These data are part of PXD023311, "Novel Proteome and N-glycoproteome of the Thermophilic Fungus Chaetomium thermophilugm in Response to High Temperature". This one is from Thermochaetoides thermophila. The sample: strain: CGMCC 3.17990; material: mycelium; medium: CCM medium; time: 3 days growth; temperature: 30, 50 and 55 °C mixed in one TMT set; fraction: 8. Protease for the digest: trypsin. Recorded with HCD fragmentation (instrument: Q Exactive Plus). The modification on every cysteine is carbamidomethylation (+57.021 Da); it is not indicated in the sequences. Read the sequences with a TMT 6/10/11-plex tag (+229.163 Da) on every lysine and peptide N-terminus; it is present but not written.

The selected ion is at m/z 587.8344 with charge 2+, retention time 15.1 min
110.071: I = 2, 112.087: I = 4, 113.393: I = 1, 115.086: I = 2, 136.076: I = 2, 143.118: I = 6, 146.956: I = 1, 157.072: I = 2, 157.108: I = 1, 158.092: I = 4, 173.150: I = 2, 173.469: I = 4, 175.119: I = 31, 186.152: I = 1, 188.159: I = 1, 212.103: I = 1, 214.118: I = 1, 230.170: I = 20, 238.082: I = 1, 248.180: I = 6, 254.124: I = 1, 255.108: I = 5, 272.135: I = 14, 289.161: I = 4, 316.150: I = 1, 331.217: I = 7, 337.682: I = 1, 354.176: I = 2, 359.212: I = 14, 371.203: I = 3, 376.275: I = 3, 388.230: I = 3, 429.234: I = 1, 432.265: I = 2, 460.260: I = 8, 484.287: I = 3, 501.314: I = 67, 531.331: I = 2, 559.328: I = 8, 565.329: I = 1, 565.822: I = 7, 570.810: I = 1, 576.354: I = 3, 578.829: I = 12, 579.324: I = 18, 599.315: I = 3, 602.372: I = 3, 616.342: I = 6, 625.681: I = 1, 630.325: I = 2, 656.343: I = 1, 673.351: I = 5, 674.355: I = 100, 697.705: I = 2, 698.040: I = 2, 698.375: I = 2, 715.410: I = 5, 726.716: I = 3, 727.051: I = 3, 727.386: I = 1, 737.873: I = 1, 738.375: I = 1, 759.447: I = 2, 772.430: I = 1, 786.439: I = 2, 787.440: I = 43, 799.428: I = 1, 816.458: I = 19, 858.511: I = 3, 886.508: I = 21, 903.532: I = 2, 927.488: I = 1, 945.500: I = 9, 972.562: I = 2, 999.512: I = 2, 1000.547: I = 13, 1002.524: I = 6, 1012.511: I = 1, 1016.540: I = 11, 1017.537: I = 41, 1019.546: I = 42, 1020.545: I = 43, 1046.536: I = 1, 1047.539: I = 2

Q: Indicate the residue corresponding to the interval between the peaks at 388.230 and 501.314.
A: A residue mass of 113.084, that of leucine or isoleucine (L/I), matches the observed gap of 113.084.

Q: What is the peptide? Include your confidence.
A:
- ETVDLVNR	0.99

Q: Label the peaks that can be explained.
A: {"674.36": "b4+", "501.31": "y4+", "787.44": "b5+", "175.12": "y1+", "886.51": "b6+", "230.17": "tag ion", "816.46": "y7+", "579.32": "prec-NH3++", "359.21": "b1+", "272.14": "y2-NH3+", "1000.55": "b7+", "578.83": "prec-H2O++", "460.26": "b2+", "559.33": "b3+", "331.22": "a1+", "616.34": "y5+", "715.41": "y6+", "289.16": "y2+", "158.09": "y1-NH3+", "112.09": "Imm-R-NH3", "858.51": "a6+", "371.20": "y3-NH3+", "484.29": "y4-NH3+", "388.23": "y3+", "599.32": "y5-NH3+", "531.33": "a3+", "759.45": "a5+", "432.27": "a2+", "656.34": "b4-H2O+", "429.23": "int TVDL", "214.12": "int VN", "799.43": "y7-NH3+", "316.15": "int TVD", "157.11": "y1-H2O+"}

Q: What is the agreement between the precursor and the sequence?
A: The computed m/z is 587.8351; the error is therefore -1.2 ppm.